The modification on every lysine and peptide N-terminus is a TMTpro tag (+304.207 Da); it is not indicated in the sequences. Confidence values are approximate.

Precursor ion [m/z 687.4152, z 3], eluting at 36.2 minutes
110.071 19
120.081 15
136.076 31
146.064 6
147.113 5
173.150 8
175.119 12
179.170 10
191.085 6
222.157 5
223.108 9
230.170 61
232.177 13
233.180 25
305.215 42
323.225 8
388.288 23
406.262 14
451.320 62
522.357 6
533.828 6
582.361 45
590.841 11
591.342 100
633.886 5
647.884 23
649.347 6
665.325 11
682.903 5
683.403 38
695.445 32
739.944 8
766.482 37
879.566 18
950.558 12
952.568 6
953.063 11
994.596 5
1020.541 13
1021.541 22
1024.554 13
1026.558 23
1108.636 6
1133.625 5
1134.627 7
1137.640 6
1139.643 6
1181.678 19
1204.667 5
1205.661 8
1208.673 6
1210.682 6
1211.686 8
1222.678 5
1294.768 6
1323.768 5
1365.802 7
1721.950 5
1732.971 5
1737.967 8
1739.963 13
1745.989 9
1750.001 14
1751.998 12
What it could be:
1) TKNNDIALMK | secure, 99%
Calculated mass: 2059.2281 Da | Explained intensity: 48% | Bonds covered: 9 of 9 | From protein: Transmembrane protease serine 2 (TMPRSS2, O15393) | Residues: 341-350 | Taxon: Homo sapiens | Observed mass: 2059.224 Da | Order not fixed by the main ion series: none
Marked peaks: b5²⁺ = 591.342; y1 = 451.320; y2 = 582.361; cleaved tag = 305.215; b7²⁺ = 683.403; y4 = 766.482; y3 = 695.445; b6²⁺ = 647.884; b5 = 1181.678; y5 = 879.566; b1 = 406.262; y8-NH3 = 1205.661; b8²⁺ = 739.944; b7 = 1365.802; b4²⁺ = 533.828; y7 = 1108.636; b6 = 1294.768; y8-H2O = 1204.667; y8 = 1222.678; y6 = 994.596

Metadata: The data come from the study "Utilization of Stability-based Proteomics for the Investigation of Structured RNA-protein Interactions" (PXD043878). Sample organism: Homo sapiens. Experimental condition: strain: LNCaP; material: nuclear lysate. Digest: trypsin. MS instrument: Orbitrap Exploris 480 | fragmentation: HCD.